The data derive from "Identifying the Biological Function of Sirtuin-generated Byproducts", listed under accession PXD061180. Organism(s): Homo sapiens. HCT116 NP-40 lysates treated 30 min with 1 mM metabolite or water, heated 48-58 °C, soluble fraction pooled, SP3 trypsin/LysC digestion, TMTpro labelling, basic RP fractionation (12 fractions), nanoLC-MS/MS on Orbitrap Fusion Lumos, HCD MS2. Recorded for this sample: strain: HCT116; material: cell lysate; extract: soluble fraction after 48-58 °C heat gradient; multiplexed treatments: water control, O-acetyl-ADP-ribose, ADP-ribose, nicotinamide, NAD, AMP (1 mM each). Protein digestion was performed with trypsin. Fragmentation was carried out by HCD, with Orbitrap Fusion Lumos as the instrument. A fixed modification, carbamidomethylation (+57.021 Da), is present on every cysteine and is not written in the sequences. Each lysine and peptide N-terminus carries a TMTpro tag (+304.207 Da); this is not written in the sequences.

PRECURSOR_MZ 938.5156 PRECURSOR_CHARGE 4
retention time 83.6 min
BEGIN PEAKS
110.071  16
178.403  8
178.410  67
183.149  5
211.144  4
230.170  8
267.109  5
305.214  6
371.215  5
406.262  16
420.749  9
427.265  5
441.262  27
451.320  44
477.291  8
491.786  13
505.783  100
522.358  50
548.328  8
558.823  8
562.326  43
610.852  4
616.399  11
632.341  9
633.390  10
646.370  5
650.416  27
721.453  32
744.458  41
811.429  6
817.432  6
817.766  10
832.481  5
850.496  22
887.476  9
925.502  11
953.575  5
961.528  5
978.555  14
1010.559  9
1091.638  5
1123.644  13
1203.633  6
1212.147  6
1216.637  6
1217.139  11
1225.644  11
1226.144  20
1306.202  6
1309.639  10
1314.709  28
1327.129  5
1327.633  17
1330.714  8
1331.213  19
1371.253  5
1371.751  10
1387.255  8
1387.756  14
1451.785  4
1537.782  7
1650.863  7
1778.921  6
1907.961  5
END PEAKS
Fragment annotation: 451.320: y1, 522.358: y2, 650.416: y3, 721.453: y4, 850.496: y5, 978.555: y6, 1091.638: y7, 1314.709: y21^2, 1371.253: y22^2, 406.262: b1, 616.399: b3, 744.458: b4, 441.262: b5^2, 1010.559: b6, 505.783: b6^2, 1123.644: b7, 562.326: b7^2, 610.852: b8^2, 646.370: b9^2, 925.502: b13^2, 1225.644: b19^2, 817.432: b19^3, 1330.714: b21^2, 887.476: b21^3, 1387.255: b22^2, 1650.863: b27^2, 633.390: y3-NH3, 832.481: y5-H2O, 961.528: y6-NH3, 1306.202: y21-NH3^2, 1216.637: b19-H2O^2, 1217.139: b19-NH3^2, 183.149: internal-PL-CO, 211.144: internal-PL, 267.109: internal-HE, 110.071: Imm-H, 305.214: intact tag, 817.766: b19^3 M+1, 1226.144: b19^2 M+1, 1331.213: b21^2 M+1, 1371.751: y22^2 M+1, 1387.756: b22^2 M+1
Proposed sequence: TPLQHELPAWSERPPTFGTPLLQEAQAK
Confidence in the match: 99%
Calculated mass: 3750.0390 Da
Mass error: -1.5 ppm
Intensity explained: 76%
Backbone bonds with an ion: 17 of 27
Order not shown by the fragments: P2-L3, W10-R13, P14-T19, P20-L21